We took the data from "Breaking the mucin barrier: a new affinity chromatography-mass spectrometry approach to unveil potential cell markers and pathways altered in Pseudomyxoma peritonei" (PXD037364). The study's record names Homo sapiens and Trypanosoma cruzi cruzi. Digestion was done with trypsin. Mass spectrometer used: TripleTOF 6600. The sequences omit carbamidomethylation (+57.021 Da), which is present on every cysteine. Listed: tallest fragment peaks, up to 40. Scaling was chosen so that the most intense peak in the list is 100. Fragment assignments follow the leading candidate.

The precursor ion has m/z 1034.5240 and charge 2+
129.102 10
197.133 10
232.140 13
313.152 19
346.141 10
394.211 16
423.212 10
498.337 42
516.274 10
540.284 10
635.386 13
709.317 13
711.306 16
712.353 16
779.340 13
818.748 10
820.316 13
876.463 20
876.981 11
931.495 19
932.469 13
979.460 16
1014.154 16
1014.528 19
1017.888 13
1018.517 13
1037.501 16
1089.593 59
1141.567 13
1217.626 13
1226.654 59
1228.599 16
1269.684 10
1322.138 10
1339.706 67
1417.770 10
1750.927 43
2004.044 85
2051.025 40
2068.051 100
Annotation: {"y4": 498.337, "y5": 635.386, "y9": 1089.593, "y10": 1226.654, "y11": 1339.706, "y15": 1750.927, "b8": 979.460, "y16-NH3++": 931.495, "b6-H2O": 711.306}
Rank 1: [+42.0106]-M[+15.9949]QPQSVLHSGYFHPLLR
How sure: 90%
Modified residues: acetylation on the N-terminus and oxidation on M1
Chemical formula: C94H142N26O25S
Theoretical neutral mass: 2067.0360 Da
Mass error: -1.2 ppm
Matched intensity: 36%
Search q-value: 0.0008
From protein: Delta-aminolevulinic acid dehydratase (ALAD, P13716)
Location: 1-17
Species: Homo sapiens
Neutral mass: 2067.033 Da
Stretches of unproven order: M1-Q2, P3-V6, S9-F12, P14-R17